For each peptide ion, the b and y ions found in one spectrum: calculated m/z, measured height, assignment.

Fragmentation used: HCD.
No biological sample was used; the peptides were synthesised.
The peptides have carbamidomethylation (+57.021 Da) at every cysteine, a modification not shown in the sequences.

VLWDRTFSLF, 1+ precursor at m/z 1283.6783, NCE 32
213.160 [0.087] (b2)
279.170 [0.054] (y2)
399.239 [0.061] (b3)
514.266 [0.068] (b4)
670.367 [0.330] (b5)
770.420 [1.000] (y6)
771.415 [0.087] (b6)
918.483 [0.087] (b7)
1005.515 [0.159] (b8)
1071.526 [0.089] (y8)
1118.599 [0.235] (b9)

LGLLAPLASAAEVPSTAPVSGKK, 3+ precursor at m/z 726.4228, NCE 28
147.113 [0.072] (y1)
171.113 [0.091] (b2)
284.197 [0.447] (b3)
397.281 [0.082] (b4)
419.261 [0.028] (y4)
468.318 [0.185] (b5)
486.280 [0.286] (y10++)
535.814 [0.037] (y11++)
600.335 [0.015] (y12++)
615.382 [0.106] (y6)
686.420 [0.041] (y7)
714.888 [0.026] (y15++)
750.407 [0.070] (y16++)
806.949 [0.017] (y17++)
855.475 [1.000] (y18++)
874.499 [0.058] (y9)
890.994 [0.397] (y19++)
947.536 [0.174] (y20++)
971.552 [0.580] (y10)
1032.589 [0.090] (y22++)
1070.620 [0.057] (y11)
1107.641 [0.060] (b12)
1199.663 [0.061] (y12)
1270.700 [0.054] (y13)
1341.737 [0.022] (y14)

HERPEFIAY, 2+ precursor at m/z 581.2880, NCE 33
182.081 [0.557] (y1)
253.118 [0.289] (y2)
267.109 [0.054] (b2)
325.156 [0.286] (b5++)
366.202 [0.008] (y3)
398.690 [0.718] (b6++)
423.210 [0.107] (b3)
455.233 [0.574] (b7++)
490.751 [0.345] (b8++)
520.263 [0.010] (b4)
649.305 [0.338] (b5)
796.374 [1.000] (b6)
895.467 [0.070] (y7)
909.458 [0.443] (b7)
980.495 [0.227] (b8)
1024.510 [0.122] (y8)

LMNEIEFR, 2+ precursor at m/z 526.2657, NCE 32
175.119 [0.067] (y1)
245.132 [0.143] (b2)
322.187 [0.185] (y2)
359.175 [0.042] (b3)
404.203 [0.009] (y6++)
451.230 [0.167] (y3)
469.724 [0.016] (y7++)
488.217 [0.031] (b4)
564.314 [0.241] (y4)
601.301 [0.002] (b5)
693.357 [0.177] (y5)
807.400 [1.000] (y6)
938.440 [0.223] (y7)

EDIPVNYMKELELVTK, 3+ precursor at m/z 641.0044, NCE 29
147.113 [0.040] (y1)
245.077 [0.276] (b2)
248.160 [0.125] (y2)
347.229 [0.033] (y3)
358.161 [0.027] (b3)
460.313 [0.044] (y4)
480.292 [0.016] (y8++)
545.812 [0.018] (y9++)
589.356 [0.039] (y5)
627.344 [0.036] (y10++)
684.366 [0.248] (y11++)
702.440 [0.040] (y6)
733.900 [0.132] (y12++)
782.426 [1.000] (y13++)
831.482 [0.068] (y7)
838.968 [0.073] (y14++)
896.482 [0.020] (y15++)
959.577 [0.054] (y8)
1090.618 [0.038] (y9)
1253.681 [0.016] (y10)
1367.724 [0.024] (y11)

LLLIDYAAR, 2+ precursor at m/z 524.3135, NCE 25
175.119 [0.015] (y1)
227.175 [1.000] (b2)
246.156 [0.019] (y2)
298.145 [0.001] (y5++)
317.193 [0.036] (y3)
340.259 [0.319] (b3)
354.687 [0.012] (y6++)
411.229 [0.131] (y7++)
453.344 [0.031] (b4)
467.771 [0.034] (y8++)
480.257 [0.141] (y4)
568.370 [0.014] (b5)
595.283 [0.546] (y5)
708.367 [0.527] (y6)
731.434 [0.002] (b6)
802.471 [0.002] (b7)
821.452 [0.867] (y7)
873.508 [0.001] (b8)
934.536 [0.064] (y8)

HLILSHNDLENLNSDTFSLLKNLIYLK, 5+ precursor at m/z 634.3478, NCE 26
147.113 [0.030] (y1)
251.150 [0.060] (b2)
260.197 [0.029] (y2)
351.208 [0.012] (b6++)
364.234 [0.011] (b3)
391.540 [0.010] (b10+++)
408.230 [0.020] (b7++)
423.260 [0.037] (y3)
429.554 [0.020] (b11+++)
451.283 [0.007] (y11+++)
465.743 [0.110] (b8++)
467.249 [0.020] (b12+++)
477.318 [0.007] (b4)
505.263 [0.010] (b13+++)
522.285 [0.193] (b9++)
534.274 [0.036] (b14+++)
536.344 [0.017] (y4)
559.371 [0.012] (y9++)
586.807 [0.370] (b10++)
590.333 [0.016] (y15+++)
602.887 [0.066] (y10++)
643.828 [1.000] (b11++)
649.428 [0.006] (y5)
676.421 [0.093] (y11++)
700.370 [0.153] (b12++)
726.945 [0.164] (y12++)
757.392 [0.033] (b13++)
763.471 [0.022] (y6)
784.458 [0.123] (y13++)
827.974 [0.339] (y14++)
884.996 [0.305] (y15++)
891.566 [0.014] (y7)
941.538 [0.010] (y16++)
1004.650 [0.013] (y8)

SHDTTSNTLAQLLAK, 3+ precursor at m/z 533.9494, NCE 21
147.113 [0.039] (y1)
218.150 [0.104] (y2)
225.098 [0.025] (b2)
286.692 [0.011] (y5++)
315.130 [0.005] (b6++)
322.211 [0.044] (y6++)
331.234 [0.036] (y3)
340.125 [0.005] (b3)
372.151 [0.025] (b7++)
378.753 [0.088] (y7++)
422.675 [0.359] (b8++)
429.276 [0.050] (y8++)
441.173 [0.007] (b4)
444.318 [0.058] (y4)
479.217 [0.078] (b9++)
486.298 [0.015] (y9++)
514.736 [0.040] (b10++)
542.221 [0.032] (b5)
572.377 [0.161] (y5)
578.765 [0.030] (b11++)
629.253 [0.050] (b6)
635.307 [0.062] (b12++)
643.414 [1.000] (y6)
691.849 [0.021] (b13++)
727.368 [0.009] (b14++)
743.295 [0.134] (b7)
756.498 [0.265] (y7)
844.343 [0.272] (b8)
857.545 [0.064] (y8)
957.427 [0.024] (b9)
971.588 [0.008] (y9)
1028.464 [0.005] (b10)
1156.523 [0.006] (b11)